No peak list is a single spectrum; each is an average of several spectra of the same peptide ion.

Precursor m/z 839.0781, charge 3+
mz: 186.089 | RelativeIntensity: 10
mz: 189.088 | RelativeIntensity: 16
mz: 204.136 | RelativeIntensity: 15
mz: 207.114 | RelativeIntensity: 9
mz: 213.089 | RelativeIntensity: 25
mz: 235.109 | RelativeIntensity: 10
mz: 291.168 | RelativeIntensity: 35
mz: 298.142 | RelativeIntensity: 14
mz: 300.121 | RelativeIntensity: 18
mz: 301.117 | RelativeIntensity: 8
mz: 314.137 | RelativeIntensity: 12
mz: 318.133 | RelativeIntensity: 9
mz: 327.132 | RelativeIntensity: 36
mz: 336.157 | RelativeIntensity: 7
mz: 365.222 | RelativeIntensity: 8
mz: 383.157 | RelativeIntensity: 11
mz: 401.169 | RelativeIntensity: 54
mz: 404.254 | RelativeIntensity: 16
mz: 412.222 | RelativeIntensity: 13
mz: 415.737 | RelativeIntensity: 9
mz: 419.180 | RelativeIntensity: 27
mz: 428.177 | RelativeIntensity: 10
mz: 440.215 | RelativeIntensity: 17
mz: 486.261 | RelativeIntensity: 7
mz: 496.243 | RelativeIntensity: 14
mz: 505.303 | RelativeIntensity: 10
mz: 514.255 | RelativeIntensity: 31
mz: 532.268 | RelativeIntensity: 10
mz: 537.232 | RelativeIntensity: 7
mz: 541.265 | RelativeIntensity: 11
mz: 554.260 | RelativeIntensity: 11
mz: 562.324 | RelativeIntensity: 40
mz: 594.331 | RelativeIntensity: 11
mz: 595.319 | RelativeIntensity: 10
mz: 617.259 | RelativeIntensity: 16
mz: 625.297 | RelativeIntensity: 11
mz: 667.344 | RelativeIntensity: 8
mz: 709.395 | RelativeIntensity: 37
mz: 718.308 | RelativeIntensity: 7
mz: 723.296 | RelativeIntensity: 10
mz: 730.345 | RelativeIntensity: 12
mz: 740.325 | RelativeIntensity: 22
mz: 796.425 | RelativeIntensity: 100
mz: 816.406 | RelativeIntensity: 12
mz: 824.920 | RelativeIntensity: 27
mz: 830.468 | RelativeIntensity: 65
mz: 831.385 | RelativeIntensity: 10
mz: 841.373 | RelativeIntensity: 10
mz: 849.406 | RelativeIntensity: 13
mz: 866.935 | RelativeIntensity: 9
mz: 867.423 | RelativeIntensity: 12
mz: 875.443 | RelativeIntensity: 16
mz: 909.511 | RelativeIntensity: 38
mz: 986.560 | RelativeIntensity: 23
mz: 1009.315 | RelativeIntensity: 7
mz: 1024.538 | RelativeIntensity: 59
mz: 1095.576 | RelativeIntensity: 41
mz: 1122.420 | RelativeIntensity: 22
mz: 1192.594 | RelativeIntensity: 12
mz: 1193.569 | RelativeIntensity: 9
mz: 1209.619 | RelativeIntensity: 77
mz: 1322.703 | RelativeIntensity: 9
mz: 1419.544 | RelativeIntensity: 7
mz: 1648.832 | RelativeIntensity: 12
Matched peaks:
204.14: y2
291.17: y3
404.25: y4
505.30: y5
562.32: y6
709.40: y7
796.43: y8
909.51: y9
1024.54: y10
1095.58: y11
1209.62: y12
1322.70: y13
1648.83: y16
824.92: y16^2
875.44: y17^2
189.09: b2
318.13: b3
419.18: b4
532.27: b5
867.42: b8
1192.59: y12-NH3
816.41: y16-NH3^2
866.94: y17-NH3^2
300.12: b3-H2O
401.17: b4-H2O
514.26: b5-H2O
849.41: b8-H2O
186.09: internal-NA
207.11: internal-SF-CO
213.09: internal-PD
235.11: internal-SF
301.12: internal-NAD
314.14: internal-TPD
327.13: internal-PDN
336.16: internal-SFT
428.18: internal-TPDN
440.22: internal-PDNI
554.26: internal-PDNIN
625.30: internal-PDNINA
Call: STETISFTPDNINADISFGTLSGK [99%]
Elemental formula: C109H171N27O41
Intensity explained: 73%

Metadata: Taxonomy: Escherichia coli. MS2 fragmentation method: HCD.